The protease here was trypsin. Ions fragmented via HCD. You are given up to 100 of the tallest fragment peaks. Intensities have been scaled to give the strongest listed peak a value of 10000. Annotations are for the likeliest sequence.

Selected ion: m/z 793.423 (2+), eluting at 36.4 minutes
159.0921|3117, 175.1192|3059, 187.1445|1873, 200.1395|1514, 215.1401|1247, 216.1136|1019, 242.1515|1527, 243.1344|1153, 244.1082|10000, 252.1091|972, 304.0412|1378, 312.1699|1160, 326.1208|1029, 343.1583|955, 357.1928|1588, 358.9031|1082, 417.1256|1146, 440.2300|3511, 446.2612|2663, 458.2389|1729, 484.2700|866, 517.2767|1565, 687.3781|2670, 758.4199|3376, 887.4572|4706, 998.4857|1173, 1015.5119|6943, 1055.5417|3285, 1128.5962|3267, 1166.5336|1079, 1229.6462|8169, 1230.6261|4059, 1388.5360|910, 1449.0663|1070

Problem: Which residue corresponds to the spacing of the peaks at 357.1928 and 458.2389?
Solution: Between the peaks lies a gap of 101.0461, matching threonine (T), for which the residue mass is 101.0477.

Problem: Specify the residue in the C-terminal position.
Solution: The residue is arginine (R).

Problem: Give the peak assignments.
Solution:
244.11 → b2
1229.65 → y11
1015.51 → y9
887.46 → y8
440.23 → b4-18
758.42 → y7
1128.60 → y10
159.09 → imm W
175.12 → y1
687.38 → y6
187.14 → int(IT-28)
458.24 → b4
357.19 → b3
517.28 → y4
242.15 → int(LQ)
215.14 → int(IT)
998.49 → y9-17
216.11 → a2
343.16 → int(NLD)

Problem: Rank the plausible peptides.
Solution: GWITLQEAGINLDR
Conf.: 99%

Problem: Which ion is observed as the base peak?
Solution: The ion b2 accounts for m/z 244.1082: the first 2 residues (GW), charge 1+.

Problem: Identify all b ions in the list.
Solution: b2, b3 and b4.

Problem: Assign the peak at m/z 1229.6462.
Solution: The ion y11 accounts for m/z 1229.6462: the last 11 residues (TLQEAGINLDR), charge 1+.